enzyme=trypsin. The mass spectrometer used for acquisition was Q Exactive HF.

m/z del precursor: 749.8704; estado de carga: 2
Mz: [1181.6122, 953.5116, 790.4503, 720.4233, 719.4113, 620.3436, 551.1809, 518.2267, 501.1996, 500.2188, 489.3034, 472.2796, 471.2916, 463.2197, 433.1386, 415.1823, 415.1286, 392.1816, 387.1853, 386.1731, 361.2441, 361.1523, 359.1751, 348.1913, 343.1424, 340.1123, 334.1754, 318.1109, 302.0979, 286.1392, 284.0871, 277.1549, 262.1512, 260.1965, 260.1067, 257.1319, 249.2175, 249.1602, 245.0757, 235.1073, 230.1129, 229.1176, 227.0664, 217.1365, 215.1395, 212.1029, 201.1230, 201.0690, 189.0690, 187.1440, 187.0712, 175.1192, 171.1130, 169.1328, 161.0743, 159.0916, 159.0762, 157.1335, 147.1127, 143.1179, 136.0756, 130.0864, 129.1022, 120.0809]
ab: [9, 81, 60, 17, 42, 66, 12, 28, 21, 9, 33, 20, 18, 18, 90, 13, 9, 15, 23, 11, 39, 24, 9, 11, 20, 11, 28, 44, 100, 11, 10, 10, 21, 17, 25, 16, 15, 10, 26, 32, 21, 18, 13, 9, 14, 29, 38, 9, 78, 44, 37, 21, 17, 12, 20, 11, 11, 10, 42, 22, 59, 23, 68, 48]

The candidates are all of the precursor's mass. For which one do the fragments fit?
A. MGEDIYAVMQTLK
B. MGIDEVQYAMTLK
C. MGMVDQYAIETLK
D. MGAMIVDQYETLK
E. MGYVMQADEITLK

A. Compare the matched b and y ions: 12 for A, 5 for B, 4 for C, 5 for D and 4 for E.

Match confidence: near certain
Assigned peaks: 147.1127: y1 | 260.1965: y2 | 361.2441: y3 | 489.3034: y4 | 620.3436: y5 | 719.4113: y6 | 790.4503: y7 | 953.5116: y8 | 1181.6122: y10 | 189.0690: b2 | 318.1109: b3 | 433.1386: b4 | 129.1022: y1-H2O | 130.0864: y1-NH3 | 471.2916: y4-H2O | 472.2796: y4-NH3 | 415.1286: b4-H2O | 161.0743: a2 | 143.1179: internal AV-CO | 159.0762: internal GE-CO | 171.1130: internal AV | 187.0712: internal GE | 187.1440: internal TL-CO | 201.1230: internal DI-CO | 212.1029: internal QT-H2O | 215.1395: internal TL | 227.0664: internal ED-H2O | 229.1176: internal DI | 230.1129: internal QT | 235.1073: internal YA | 245.0757: internal ED | 249.1602: internal IY-CO | 260.1067: internal MQ | 277.1549: internal IY | 284.0871: internal GED-H2O | 302.0979: internal GED | 334.1754: internal YAV | 343.1424: internal MQT-H2O | 348.1913: internal IYA | 359.1751: internal VMQ | 361.1523: internal MQT | 392.1816: internal DIY | 415.1823: internal GEDI | 463.2197: internal DIYA | 136.0756: Imm-Y